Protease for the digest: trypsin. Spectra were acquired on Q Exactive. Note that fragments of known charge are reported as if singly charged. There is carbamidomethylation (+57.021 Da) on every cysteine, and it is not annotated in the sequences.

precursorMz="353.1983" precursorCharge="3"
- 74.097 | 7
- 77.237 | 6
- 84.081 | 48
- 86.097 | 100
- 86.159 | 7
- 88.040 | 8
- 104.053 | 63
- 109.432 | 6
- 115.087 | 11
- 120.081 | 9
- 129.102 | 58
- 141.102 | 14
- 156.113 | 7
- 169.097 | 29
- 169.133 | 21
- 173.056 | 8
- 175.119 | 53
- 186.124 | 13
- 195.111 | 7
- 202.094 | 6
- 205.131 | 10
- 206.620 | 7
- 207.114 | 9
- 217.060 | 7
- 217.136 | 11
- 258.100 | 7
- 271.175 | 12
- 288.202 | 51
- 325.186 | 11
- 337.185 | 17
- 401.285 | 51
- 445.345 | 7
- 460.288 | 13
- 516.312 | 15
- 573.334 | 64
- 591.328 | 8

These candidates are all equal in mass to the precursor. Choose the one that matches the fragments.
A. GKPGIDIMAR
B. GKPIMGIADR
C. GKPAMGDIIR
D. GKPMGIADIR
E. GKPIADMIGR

C, peptide GKPAMGDIIR.

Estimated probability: 0.99
Matched peaks:
- imm K-NH3, 84.08
- imm L/I, 86.10
- imm D, 88.04
- imm M, 104.05
- b2-NH3, 169.10
- int. GD, 173.06
- y1, 175.12
- b2, 186.12
- y2-NH3, 271.18
- y2, 288.20
- b4-NH3, 337.19
- y3, 401.29
- y4, 516.31
- y5, 573.33